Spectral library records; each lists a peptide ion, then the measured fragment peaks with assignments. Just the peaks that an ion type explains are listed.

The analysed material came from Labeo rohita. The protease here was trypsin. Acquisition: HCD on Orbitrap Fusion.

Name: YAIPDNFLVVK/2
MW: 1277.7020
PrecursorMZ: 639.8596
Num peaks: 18
120.080 172 F immonium
129.101 863 y1-H2O
130.085 65 y1-NH3
136.074 284 Y immonium
147.111 138 y1
207.111 437 a2
235.106 905 b2
327.128 97 int PDN
345.246 57 y3
458.329 41 y4
466.262 379 y8(2+)
474.195 124 int PDNF
522.801 47 y9(2+)
523.302 52 y9(2+) 13C
587.279 199 int PDNFL
686.345 202 int PDNFLV
834.462 86 y7
931.515 999 y8
Confidence: 0.99

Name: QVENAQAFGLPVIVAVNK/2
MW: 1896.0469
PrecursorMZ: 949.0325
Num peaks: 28
101.070 155 a1
120.079 207 F immonium
129.101 226 y1-H2O
147.112 235 y1
200.138 619 a2
214.118 185 int VN
228.133 429 b2
244.091 188 int EN
261.154 598 y2
310.210 246 int LPV
314.143 264 int NAQ
329.182 191 a3
357.174 308 b3
431.259 564 y4
454.187 324 b4-NH3
480.312 225 int PVIVA
525.225 999 b5-NH3
530.325 325 y5
542.255 243 b5
643.405 261 y6
724.316 400 b7-NH3
839.526 921 y8
927.431 209 b9-H2O
1009.631 848 y10
1156.700 656 y11
1227.734 683 y12
1355.777 249 y13
1426.833 238 y14
Confidence: 0.99